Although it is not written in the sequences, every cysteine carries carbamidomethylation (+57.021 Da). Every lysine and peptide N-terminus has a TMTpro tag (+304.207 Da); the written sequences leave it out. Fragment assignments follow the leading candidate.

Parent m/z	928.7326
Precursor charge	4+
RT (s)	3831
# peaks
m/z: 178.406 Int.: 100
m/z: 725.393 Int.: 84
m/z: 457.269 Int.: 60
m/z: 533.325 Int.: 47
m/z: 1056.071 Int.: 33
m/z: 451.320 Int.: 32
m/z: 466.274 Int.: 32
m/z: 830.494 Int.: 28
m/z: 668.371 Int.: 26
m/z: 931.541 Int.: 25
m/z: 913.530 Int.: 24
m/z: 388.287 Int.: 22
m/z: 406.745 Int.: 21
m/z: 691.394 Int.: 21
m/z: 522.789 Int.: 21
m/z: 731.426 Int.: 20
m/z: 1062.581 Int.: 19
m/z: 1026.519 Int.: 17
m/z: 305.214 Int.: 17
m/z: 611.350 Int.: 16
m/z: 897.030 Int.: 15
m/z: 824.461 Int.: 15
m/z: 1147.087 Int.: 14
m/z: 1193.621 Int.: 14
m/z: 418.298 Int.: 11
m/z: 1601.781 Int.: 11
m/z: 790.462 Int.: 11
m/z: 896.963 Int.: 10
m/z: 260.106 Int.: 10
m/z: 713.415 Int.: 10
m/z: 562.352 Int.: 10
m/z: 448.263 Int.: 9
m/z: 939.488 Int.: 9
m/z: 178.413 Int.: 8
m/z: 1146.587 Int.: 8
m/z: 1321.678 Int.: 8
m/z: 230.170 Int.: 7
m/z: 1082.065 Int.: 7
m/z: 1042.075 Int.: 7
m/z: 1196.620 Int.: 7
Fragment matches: internal MQ at 260.106, intact tag at 305.214, b1 at 418.298, y1 at 451.320, b2 at 533.325, internal EK at 562.352, y2 at 611.350, y3 at 668.371, internal EEK at 691.394, b4-H2O at 713.415, y4 at 725.393, b4 at 731.426, internal VEEK at 790.462, y5 at 824.461, b5 at 830.494, b6-H2O at 913.530, b6 at 931.541, y6 at 939.488, y7 at 1026.519, b13^2 at 1056.071, b7 at 1062.581, y14^2 at 1082.065, y15^2 at 1146.587, y15^2 13C at 1147.087, b8 at 1193.621, b9 at 1321.678, y12 at 1601.781
Candidate peptides:
* IDPTVTMMQVEEKPDVTYSDVGGCK 99%
Precursor error: -0.4 ppm; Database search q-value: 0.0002; Source protein: 26S proteasome regulatory subunit 7 (PSMC2, P35998); Organism: Homo sapiens; Order not fixed by the main ion series: P3-T4, E12-K13, P14-Y18

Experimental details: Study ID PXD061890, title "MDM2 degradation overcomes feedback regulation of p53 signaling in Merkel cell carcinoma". Species: Homo sapiens. The digest was prepared with trypsin. Instrument: Orbitrap Fusion Lumos; fragmentation: HCD.